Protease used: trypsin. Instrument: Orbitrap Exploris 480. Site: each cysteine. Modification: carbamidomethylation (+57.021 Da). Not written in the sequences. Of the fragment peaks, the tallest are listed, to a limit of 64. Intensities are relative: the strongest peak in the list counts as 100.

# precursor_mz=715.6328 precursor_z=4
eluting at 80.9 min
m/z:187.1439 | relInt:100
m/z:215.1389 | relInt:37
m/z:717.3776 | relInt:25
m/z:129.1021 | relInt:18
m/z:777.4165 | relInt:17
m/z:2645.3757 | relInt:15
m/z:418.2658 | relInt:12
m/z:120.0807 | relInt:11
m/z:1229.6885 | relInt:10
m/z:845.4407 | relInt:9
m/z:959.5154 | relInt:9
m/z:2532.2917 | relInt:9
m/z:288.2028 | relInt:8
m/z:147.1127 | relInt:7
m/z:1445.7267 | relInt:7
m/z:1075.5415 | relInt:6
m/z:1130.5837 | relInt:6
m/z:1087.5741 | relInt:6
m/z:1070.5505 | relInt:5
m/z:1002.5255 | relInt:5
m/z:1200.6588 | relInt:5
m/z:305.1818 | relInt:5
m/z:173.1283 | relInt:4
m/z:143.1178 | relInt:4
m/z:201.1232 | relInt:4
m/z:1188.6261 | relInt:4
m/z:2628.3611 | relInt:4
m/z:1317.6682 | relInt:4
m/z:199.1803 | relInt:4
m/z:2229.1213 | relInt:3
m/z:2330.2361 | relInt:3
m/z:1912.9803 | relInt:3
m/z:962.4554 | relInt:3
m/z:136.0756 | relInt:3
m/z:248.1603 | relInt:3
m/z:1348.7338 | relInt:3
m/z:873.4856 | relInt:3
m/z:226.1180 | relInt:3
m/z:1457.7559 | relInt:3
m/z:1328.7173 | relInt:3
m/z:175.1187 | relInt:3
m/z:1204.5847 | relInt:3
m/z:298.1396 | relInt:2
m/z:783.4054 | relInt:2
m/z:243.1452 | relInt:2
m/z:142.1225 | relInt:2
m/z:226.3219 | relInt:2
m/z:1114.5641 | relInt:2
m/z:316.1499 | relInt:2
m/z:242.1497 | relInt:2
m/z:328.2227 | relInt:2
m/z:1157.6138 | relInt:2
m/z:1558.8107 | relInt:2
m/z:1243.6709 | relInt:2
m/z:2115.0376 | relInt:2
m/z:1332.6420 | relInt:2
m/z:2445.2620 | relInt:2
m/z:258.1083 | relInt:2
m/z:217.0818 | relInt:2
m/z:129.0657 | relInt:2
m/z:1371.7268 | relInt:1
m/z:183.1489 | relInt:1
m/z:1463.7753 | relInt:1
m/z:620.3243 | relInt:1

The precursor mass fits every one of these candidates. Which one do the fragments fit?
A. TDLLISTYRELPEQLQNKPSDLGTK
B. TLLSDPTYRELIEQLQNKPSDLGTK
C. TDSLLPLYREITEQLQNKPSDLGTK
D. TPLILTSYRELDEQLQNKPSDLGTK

TLLSDPTYRELIEQLQNKPSDLGTK, listed as B. b and y ions matched in the spectrum: 12 for A, 18 for B, 16 for C and 11 for D.

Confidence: 99%
Peak assignments:
129.10	y1-H2O+
136.08	Imm-Y
147.11	y1+
187.14	a2+
201.12	y4-NH3++
215.14	b2+
242.15	int. QL
243.15	int. NK
248.16	y2+
258.11	int. EQ
298.14	int. LSD-H2O
305.18	y3+
316.15	int. LSD
328.22	b3+
418.27	y4+
620.32	y6+
717.38	y7+
777.42	y20+++
959.52	y9+
1070.55	y10-NH3+
1087.57	y10+
1200.66	y11+
1328.72	y12+
1457.76	y13+
2330.24	y20+
2445.26	y21+
2532.29	y22+
2628.36	y23-NH3+
2645.38	y23+